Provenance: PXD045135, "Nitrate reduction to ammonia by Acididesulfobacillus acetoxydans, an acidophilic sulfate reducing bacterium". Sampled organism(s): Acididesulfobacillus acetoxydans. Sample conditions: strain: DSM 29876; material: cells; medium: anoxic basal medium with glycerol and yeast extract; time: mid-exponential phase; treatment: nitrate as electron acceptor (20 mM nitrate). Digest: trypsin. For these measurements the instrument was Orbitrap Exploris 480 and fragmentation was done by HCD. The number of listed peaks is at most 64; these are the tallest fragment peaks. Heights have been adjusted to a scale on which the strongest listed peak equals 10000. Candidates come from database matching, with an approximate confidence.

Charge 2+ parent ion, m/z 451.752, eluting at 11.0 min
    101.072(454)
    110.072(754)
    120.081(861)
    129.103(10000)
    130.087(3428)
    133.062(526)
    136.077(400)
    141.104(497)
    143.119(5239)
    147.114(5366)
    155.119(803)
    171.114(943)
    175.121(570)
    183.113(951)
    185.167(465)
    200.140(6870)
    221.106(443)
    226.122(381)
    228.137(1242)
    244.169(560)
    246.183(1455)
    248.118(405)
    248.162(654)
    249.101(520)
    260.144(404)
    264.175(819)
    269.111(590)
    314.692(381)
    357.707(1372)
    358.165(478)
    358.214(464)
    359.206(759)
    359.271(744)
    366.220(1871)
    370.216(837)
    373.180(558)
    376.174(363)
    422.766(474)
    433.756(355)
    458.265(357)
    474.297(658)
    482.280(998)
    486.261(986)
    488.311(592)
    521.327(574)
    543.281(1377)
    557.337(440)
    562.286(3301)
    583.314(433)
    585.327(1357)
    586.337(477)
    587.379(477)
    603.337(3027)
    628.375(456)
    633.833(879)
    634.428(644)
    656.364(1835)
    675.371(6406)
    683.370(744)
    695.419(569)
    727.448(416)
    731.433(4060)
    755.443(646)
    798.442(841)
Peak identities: 147.114 y1 +K, 248.162 y2 +T, 562.286 y5 +GQE, 675.371 y6 +L, 228.137 b2 +NI, 129.103 y1-H2O, 130.087 y1-NH3, 200.140 a2, 101.072 imm Q
Leading candidate: NILGQETK, highly likely
Formula: C38H67N11O14
Monoisotopic mass: 901.4869 Da
Cleavages seen: 4 of 7
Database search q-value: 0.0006
Species: Acididesulfobacillus acetoxydans
Precursor neutral mass: 901.489 Da